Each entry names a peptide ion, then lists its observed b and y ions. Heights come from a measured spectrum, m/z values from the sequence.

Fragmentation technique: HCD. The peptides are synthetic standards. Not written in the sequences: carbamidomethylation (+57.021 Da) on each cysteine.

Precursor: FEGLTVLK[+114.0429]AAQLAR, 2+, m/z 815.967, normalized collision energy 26
175.119 [17] "y1",
246.156 [15] "y2",
277.118 [12] "b2",
334.140 [31] "b3",
359.240 [16] "y3",
447.224 [13] "b4",
487.299 [24] "y4",
492.801 [3] "y8^2+",
542.335 [4] "y9^2+",
548.271 [13] "b5",
558.336 [29] "y5",
592.859 [11] "y10^2+",
629.373 [68] "y6",
647.340 [18] "b6",
649.401 [6] "y11^2+",
677.912 [41] "y12^2+",
742.433 [18] "y13^2+",
760.424 [12] "b7",
871.511 [71] "y7",
984.595 [100] "y8",
1002.562 [22] "b8",
1073.599 [12] "b9",
1083.663 [46] "y9",
1144.636 [14] "b10",
1184.711 [66] "y10",
1272.695 [5] "b11",
1354.817 [9] "y12",
1385.779 [5] "b12",
1456.816 [7] "b13"

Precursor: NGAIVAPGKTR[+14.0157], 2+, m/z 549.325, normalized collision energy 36
172.072 [35] "b2",
189.135 [10] "y1",
243.109 [100] "b3",
286.679 [13] "y5^2+",
322.198 [9] "y6^2+",
356.193 [20] "b4",
475.299 [3] "y4",
572.352 [68] "y5",
643.389 [57] "y6",
742.457 [93] "y7",
855.541 [37] "y8",
926.578 [3] "y9"

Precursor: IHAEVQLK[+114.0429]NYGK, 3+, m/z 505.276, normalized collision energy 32
147.113 [45] "y1",
204.134 [53] "y2",
251.150 [91] "b2",
322.187 [31] "b3",
367.198 [48] "y3",
418.735 [10] "y6^2+",
451.230 [71] "b4",
481.241 [89] "y4",
532.298 [14] "y8^2+",
550.298 [100] "b5",
678.357 [65] "b6",
700.868 [19] "y11^2+",
723.378 [76] "y5",
791.441 [25] "b7",
836.462 [71] "y6",
964.521 [18] "y7"

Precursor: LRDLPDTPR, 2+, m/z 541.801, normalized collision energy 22
175.119 [3] "y1",
270.192 [6] "b2",
272.172 [2] "y2",
373.219 [100] "y3",
385.219 [11] "b3",
498.303 [2] "b4",
585.299 [4] "y5",
698.383 [9] "y6",
710.383 [78] "b6",
811.431 [4] "b7",
813.410 [5] "y7",
908.484 [1] "b8"

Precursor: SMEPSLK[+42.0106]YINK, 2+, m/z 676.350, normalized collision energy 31
147.113 [8] "y1",
219.080 [61] "b2",
261.156 [23] "y2",
348.122 [13] "b3",
354.208 [1] "y5^2+",
374.240 [10] "y3",
410.750 [2] "y6^2+",
454.266 [2] "y7^2+",
502.792 [81] "y8^2+",
537.303 [31] "y4",
707.409 [29] "y5",
815.397 [1] "b7",
820.493 [14] "y6",
907.525 [24] "y7",
1004.578 [100] "y8",
1133.620 [14] "y9"

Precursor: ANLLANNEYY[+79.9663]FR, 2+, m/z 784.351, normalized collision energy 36
175.119 [14] "y1",
186.087 [100] "b2",
299.171 [46] "b3",
322.187 [7] "y2",
412.255 [5] "b4",
565.217 [11] "y3",
728.280 [24] "y4",
857.323 [5] "y5",
971.366 [15] "y6",
1085.409 [27] "y7",
1156.446 [52] "y8",
1269.530 [15] "y9"